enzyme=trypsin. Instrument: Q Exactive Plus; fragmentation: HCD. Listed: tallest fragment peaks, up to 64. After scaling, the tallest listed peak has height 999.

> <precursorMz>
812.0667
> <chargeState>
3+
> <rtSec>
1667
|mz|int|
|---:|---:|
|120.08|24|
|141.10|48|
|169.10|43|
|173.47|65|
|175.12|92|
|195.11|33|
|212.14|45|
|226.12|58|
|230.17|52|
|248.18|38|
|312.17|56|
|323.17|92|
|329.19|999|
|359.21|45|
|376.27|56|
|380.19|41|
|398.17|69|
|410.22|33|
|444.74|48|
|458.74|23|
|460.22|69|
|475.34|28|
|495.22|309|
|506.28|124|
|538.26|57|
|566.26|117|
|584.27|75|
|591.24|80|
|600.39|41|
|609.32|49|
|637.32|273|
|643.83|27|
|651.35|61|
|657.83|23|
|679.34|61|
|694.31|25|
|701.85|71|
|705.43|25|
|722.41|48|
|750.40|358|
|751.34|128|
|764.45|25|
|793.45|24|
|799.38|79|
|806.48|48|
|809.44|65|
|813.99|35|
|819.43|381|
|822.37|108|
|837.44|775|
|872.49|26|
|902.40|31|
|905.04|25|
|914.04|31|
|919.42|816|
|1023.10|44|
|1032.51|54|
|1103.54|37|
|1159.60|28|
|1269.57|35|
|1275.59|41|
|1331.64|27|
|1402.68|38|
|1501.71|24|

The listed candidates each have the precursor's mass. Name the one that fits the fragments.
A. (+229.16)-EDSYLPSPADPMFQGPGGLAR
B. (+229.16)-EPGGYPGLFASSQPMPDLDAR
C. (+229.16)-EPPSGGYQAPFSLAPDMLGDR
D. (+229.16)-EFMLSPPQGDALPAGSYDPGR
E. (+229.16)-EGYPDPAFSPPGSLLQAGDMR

Best fit: D
b and y ions that find a matching peak: 3 for A, 2 for B, 2 for C, 19 for D and 2 for E.

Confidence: firm
Peak labels: imm F 120.08 | internal PA-CO 141.10 | internal PA 169.10 | y1 175.12 | internal PP 195.11 | internal PQ 226.12 | whole tag 230.17 | y3-NH3 312.17 | internal PPQ 323.17 | y3 329.19 | b1 359.21 | internal PPQG 380.19 | internal PQGD 398.17 | y9(2+) 460.22 | internal PPQGD 495.22 | b2 506.28 | internal PPQGDA 566.26 | internal PAGSYD 591.24 | a3 609.32 | b3 637.32 | y6 694.31 | a4 722.41 | b4 750.40 | y7 751.34 | y16(2+) 799.38 | a5 809.44 | b5-H2O 819.43 | y8 822.37 | b5 837.44 | y9-NH3 902.40 | y9 919.42 | y10 1032.51 | y11 1103.54 | b8 1159.60 | y13 1275.59 | b10 1331.64 | b11 1402.68